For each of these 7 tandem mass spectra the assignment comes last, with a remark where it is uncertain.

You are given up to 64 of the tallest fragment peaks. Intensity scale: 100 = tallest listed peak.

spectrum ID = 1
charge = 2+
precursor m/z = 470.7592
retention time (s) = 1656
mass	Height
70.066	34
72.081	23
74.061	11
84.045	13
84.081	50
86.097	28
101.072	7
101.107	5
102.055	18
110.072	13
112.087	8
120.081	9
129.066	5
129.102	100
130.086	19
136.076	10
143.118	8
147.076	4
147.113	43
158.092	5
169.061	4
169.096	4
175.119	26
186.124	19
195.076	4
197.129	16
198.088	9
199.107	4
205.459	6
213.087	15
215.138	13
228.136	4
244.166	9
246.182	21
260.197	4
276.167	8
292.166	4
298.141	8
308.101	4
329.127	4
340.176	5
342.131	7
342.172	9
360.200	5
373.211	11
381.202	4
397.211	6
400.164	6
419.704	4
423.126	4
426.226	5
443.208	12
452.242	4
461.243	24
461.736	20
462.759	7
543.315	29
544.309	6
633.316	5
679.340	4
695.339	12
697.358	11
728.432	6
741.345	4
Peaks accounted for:
147.113	y1
246.182	y2
543.315	y5
728.432	y7
213.087	b2
695.339	b7
129.102	y1-H2O
130.086	y1-NH3
195.076	b2-H2O
298.141	internal PAE
397.211	internal PAEV
70.066	P immonium
72.081	V immonium
84.045	E-H2O immonium
84.081	K-NH3 immonium
101.107	K immonium
102.055	E immonium
Candidate: T[-18.0106]EGKPAEVK
Confidence: low, 50%
Alternative assignments: TE[-18.0106]GKPAEVK [low, 40%]
Observed mass: 939.504 Da

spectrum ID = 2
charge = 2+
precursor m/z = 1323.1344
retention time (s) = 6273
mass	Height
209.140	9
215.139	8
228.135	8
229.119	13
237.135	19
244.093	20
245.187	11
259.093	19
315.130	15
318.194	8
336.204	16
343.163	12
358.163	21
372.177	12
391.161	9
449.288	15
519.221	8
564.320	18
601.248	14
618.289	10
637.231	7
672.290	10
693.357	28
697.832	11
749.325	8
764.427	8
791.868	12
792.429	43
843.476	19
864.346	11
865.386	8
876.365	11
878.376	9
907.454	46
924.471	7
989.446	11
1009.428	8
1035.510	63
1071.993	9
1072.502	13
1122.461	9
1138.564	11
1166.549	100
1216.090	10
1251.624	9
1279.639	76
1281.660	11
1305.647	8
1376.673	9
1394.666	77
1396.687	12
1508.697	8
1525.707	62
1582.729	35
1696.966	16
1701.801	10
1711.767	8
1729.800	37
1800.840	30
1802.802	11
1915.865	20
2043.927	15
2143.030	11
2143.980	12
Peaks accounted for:
245.187	y2
237.135	b2
336.204	b3
449.288	b4
564.320	b5
693.357	b6
792.429	b7
907.454	b8
1035.510	b9
1166.549	b10
1279.639	b11
1394.666	b12
697.832	b12(2+)
1525.707	b13
1582.729	b14
791.868	b14(2+)
1729.800	b15
1800.840	b16
1915.865	b17
2043.927	b18
1071.993	b19(2+)
318.194	b3-H2O
1508.697	b13-NH3
1711.767	b15-H2O
209.140	a2
764.427	a7
1138.564	a10
1701.801	a15
228.135	internal QV
229.119	internal LD
244.093	internal DQ
259.093	internal EE
315.130	internal ADQ
343.163	internal VDQ
358.163	internal LDE
372.177	internal EEI
391.161	internal GFAD
1072.502	b19(2+) M+1
Candidate: HVVLDEVDQMLDMGFADQVEEIL
Confidence: very high, 99%
Modified residues: none | Backbone bonds with an ion: 19 of 22 | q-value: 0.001 | Observed mass: 2644.254 Da

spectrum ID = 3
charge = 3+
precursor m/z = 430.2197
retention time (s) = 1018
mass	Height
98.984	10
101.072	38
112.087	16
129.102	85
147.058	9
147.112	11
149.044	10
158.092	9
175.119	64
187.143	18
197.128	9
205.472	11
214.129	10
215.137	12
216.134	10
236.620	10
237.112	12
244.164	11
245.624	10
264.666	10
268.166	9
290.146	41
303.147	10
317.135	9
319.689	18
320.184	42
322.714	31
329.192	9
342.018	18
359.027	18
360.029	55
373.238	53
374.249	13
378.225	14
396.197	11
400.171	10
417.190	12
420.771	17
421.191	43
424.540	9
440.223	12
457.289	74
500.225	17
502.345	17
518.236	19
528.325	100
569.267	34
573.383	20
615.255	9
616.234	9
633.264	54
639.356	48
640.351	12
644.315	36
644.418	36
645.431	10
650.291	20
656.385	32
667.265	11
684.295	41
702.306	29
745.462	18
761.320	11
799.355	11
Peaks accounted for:
147.112	y1
244.164	y2
457.289	y4
528.325	y5
264.666	y5(2+)
656.385	y6
303.147	b2
417.190	b3
518.236	b4
633.264	b5
317.135	b5(2+)
761.320	b6
129.102	y1-H2O
639.356	y6-NH3
320.184	y6-NH3(2+)
500.225	b4-H2O
615.255	b5-H2O
616.234	b5-NH3
424.540	precursor-NH3(3+)
101.072	Q immonium
112.087	R-NH3 immonium
Candidate: KC[+71.0371]NTDQAGRPK
Confidence: moderate, 75%
Alternative assignments: anything else [very low, 25%]
Observed mass: 1287.637 Da

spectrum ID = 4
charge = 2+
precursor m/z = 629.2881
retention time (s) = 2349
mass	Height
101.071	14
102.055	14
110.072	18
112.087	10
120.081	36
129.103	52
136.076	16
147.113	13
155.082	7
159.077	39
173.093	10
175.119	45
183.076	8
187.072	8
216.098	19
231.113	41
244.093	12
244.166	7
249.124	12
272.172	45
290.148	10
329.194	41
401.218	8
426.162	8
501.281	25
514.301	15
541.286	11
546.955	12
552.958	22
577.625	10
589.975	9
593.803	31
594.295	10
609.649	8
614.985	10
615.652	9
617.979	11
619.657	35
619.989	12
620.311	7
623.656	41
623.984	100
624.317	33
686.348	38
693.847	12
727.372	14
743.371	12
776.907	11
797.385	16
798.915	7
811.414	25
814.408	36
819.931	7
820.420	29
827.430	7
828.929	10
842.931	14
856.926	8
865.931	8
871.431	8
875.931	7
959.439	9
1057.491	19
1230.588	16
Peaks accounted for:
175.119	y1
272.172	y2
401.218	y3
514.301	y4
686.348	y6
814.408	y7
1057.491	y9
797.385	y7-NH3
183.076	b2-H2O
426.162	b4-H2O
102.055	a1
173.093	a2
101.071	Q immonium
112.087	R-NH3 immonium
Candidate: EAGE[+57.0215]QGDIEPR
Confidence: moderate, 70%
Alternative assignments: anything else [very low, 30%]
Observed mass: 1256.562 Da

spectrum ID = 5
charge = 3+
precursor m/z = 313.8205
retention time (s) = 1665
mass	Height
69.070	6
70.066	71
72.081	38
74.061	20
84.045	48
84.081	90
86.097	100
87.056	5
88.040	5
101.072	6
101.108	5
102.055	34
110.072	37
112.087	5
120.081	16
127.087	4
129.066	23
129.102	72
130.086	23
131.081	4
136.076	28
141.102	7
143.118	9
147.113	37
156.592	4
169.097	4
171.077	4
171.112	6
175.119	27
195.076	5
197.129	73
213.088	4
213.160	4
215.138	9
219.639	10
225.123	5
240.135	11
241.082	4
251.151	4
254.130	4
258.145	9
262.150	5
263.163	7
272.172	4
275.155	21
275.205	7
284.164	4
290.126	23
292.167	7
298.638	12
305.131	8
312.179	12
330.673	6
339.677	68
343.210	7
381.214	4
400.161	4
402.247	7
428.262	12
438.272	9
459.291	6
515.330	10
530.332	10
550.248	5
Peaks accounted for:
147.113	y1
74.061	y1(2+)
438.272	y3
219.639	y3(2+)
284.164	y4(2+)
129.102	y1-H2O
130.086	y1-NH3
292.167	y2-H2O
275.155	y4-H2O(2+)
339.677	y5-H2O(2+)
102.055	a1
84.045	E-H2O immonium
84.081	K-NH3 immonium
87.056	N immonium
101.108	K immonium
136.076	Y immonium
Candidate: ENEEKYK
Confidence: moderate, 70%
Alternative assignments: anything else [very low, 30%]
Observed mass: 938.440 Da

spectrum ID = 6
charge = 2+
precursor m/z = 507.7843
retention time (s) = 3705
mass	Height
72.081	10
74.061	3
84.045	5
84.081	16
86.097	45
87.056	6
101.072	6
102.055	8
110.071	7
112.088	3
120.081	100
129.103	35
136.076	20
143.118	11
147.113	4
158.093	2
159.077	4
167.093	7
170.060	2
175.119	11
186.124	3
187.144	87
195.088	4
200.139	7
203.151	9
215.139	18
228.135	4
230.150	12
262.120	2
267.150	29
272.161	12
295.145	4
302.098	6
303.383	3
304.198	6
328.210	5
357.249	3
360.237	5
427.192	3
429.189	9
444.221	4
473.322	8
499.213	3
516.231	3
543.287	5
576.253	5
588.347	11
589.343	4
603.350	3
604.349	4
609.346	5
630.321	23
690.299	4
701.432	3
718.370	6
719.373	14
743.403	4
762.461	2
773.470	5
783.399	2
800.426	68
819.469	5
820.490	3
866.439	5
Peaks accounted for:
175.119	y1
444.221	y3
543.287	y4
630.321	y5
800.426	y7
215.139	b2
272.161	b3
158.093	y1-NH3
427.192	y3-NH3
783.399	y7-NH3
74.061	a1
187.144	a2
72.081	V immonium
86.097	L/I immonium
112.088	R-NH3 immonium
Candidate: TIGISVD[+57.0215]PR
Confidence: moderate, 75%
Alternative assignments: anything else [very low, 25%]
Observed mass: 1013.554 Da

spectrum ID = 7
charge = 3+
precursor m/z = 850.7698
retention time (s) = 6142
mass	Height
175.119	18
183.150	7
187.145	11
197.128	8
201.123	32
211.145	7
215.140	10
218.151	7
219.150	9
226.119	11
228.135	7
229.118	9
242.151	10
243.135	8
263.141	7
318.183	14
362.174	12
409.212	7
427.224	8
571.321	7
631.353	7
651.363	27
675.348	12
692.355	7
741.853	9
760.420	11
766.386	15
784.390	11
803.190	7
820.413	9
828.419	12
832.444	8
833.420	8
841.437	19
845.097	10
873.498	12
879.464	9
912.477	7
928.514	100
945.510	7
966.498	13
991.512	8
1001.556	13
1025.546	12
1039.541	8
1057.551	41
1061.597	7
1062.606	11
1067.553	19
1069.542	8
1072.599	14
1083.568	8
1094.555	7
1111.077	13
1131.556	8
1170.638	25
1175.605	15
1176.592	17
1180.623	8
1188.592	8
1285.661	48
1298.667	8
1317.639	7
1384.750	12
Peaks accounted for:
218.151	y2
760.420	y8
873.498	y9
1001.556	y10
1072.599	y11
1111.077	y21(2+)
1175.605	y22(2+)
201.123	b2
1131.556	b21(2+)
845.097	precursor-NH3(3+)
Candidate: SLEGDLEDLKDQIAQLEASLAAAK with a sodium ion in place of a proton (+21.982 Da); the site is not settled
Confidence: low, 40%
Alternative assignments: anything else [low, 60%]
Observed mass: 2549.288 Da

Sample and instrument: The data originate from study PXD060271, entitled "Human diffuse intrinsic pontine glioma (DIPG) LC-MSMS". Species sampled: Homo sapiens. The digestion used trypsin. Fragment spectra were generated by HCD and measured on Q Exactive HF.